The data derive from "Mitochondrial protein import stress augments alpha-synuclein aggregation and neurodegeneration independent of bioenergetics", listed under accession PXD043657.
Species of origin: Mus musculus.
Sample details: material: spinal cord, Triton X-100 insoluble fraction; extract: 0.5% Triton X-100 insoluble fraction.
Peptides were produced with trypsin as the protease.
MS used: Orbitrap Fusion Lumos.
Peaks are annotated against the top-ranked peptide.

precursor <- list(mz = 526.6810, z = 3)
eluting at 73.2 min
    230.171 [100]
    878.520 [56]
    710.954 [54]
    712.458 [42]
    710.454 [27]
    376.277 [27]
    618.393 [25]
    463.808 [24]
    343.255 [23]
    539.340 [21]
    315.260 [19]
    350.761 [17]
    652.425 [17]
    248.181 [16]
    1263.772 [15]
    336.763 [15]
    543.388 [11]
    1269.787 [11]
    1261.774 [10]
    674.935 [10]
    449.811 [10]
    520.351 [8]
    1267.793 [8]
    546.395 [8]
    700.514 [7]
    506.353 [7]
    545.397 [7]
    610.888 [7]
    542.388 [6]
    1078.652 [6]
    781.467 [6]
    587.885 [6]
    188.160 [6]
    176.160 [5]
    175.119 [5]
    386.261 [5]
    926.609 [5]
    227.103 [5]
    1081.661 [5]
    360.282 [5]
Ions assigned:
376.277: y1+
539.340: y2+
652.425: y3+
781.467: y4+
878.520: y5+
618.393: y6++
343.255: b1+
700.514: b2+
350.761: b2++
926.609: b4+
463.808: b4++
520.351: b5++
315.260: a1+
230.171: cleaved tag
Ranking:
#1 (+229.16)-IK(+229.16)PELYK(+229.16), probability 99%
Modified residues: a TMT 6/10/11-plex tag on the N-terminus, a TMT 6/10/11-plex tag on K2 and a TMT 6/10/11-plex tag on K7
Precursor error: +3.2 ppm
Bonds covered: 6 of 6
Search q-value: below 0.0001
Observed mass: 1577.021 Da